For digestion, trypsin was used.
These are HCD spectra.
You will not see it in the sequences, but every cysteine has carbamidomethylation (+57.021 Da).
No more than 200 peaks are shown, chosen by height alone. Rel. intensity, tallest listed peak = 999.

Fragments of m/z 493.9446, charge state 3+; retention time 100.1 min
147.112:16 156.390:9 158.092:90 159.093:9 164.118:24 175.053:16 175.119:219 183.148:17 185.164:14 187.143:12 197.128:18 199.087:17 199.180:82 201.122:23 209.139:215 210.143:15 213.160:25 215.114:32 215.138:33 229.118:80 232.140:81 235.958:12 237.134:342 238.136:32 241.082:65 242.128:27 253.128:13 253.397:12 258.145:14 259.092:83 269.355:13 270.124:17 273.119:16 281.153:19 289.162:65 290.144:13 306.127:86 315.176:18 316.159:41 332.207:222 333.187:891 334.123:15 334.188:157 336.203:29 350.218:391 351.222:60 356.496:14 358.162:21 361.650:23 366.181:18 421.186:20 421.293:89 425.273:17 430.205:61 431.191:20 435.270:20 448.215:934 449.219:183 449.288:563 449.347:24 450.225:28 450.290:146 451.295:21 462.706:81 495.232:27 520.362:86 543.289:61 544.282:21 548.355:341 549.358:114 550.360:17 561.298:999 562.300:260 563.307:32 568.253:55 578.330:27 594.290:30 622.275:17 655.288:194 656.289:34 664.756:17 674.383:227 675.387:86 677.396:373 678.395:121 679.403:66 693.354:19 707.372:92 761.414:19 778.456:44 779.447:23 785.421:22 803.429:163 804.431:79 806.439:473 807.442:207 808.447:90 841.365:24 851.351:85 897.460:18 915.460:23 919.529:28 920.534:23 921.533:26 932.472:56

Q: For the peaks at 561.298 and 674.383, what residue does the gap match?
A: Difference 113.085, in line with leucine or isoleucine (L/I) (residue mass 113.084).

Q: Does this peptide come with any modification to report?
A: None to report.

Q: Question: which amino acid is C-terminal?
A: Arginine (R)

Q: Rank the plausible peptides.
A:
1) HVIVVEEIIDTGR 99%

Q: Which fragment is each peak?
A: 561.298 [y5], 448.215 [y4], 333.187 [y3], 449.288 [b4], 806.439 [b7], 350.218 [b3], 677.396 [b6], 237.134 [b2], 548.355 [b5], 562.300 [y5 M+1], 674.383 [y6], 332.207 [b3-H2O], 175.119 [y1], 209.139 [a2], 807.442 [b7 M+1], 449.219 [y4 M+1], 803.429 [y7], 334.188 [y3 M+1], 450.290 [b4 M+1], 678.395 [b6 M+1], 549.358 [b5 M+1], 158.092 [y1-NH3], 808.447 [b7 M+2], 421.293 [a4], 520.362 [a5], 675.387 [y6 M+1], 259.092 [internal-EE], 232.140 [y2], 229.118 [internal-VE], 804.431 [y7 M+1], 679.403 [b6 M+2], 241.082 [internal-EE-H2O], 543.289 [y5-H2O], 430.205 [y4-H2O], 351.222 [b3 M+1], 932.472 [y8], 316.159 [y3-NH3], 215.114 [y2-NH3], 563.307 [y5 M+2], 238.136 [b2 M+1], 919.529 [b8], 450.225 [y4 M+2], 921.533 [b8 M+2], 213.160 [internal-VI], 201.122 [internal-VE-CO], 920.534 [b8 M+1], 785.421 [y7-H2O], 358.162 [internal-VEE], 451.295 [b4 M+2], 431.191 [y4-NH3], 281.153 [y5(2+)], 315.176 [y3-H2O], 550.360 [b5 M+2], 210.143 [a2 M+1], 185.164 [internal-VI-CO]
Probably mixed in: M[+15.9949]WSFMDR, 2+, precursor 494.70. Ions: 290.144 [y2], 334.123 [b2], 421.186 [y3], 568.253 [y4], 655.288 [y5], 841.365 [y6]